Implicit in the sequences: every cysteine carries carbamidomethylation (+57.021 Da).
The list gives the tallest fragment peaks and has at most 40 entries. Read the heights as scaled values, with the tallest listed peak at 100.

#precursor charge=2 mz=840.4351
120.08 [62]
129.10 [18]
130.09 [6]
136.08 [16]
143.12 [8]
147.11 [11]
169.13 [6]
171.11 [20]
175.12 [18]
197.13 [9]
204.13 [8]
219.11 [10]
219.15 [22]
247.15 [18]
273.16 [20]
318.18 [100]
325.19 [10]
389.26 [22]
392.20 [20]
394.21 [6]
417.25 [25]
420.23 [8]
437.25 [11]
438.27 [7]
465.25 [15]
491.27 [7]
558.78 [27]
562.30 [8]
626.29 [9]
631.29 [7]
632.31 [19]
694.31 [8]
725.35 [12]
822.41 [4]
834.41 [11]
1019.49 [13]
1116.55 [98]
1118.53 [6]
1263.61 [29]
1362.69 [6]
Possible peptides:
- VAFVFPGQGSQAVGMGK: 0.99
Modifications: none
Monoisotopic mass: 1678.8501 Da
Error: +3.3 ppm
Precursor neutral mass: 1678.856 Da
Stretches of unproven order: V1-A2, G7-Q8, G9-Q11, G14-M15
Fragment assignments: y1 at 147.11 | y2 at 204.13 | y4 at 392.20 | y5 at 491.27 | y6 at 562.30 | y9 at 834.41 | y11 at 1019.49 | y12 at 1116.55 | y12++ at 558.78 | y13 at 1263.61 | y13++ at 632.31 | y14 at 1362.69 | b2 at 171.11 | b3 at 318.18 | b4 at 417.25 | y1-H2O at 129.10 | y1-NH3 at 130.09 | a2 at 143.12 | a4 at 389.26 | internal-AF at 219.11 | internal-FV-CO at 219.15 | internal-FV at 247.15 | internal-FVF at 394.21 | internal-AFVF at 465.25 | immonium F at 120.08

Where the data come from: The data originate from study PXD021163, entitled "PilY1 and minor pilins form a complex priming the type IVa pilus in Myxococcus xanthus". The sample originates from Myxococcus xanthus DK 1622. Sample conditions: strain: DK1622 derivative. The protease used was trypsin. Spectra from Q Exactive.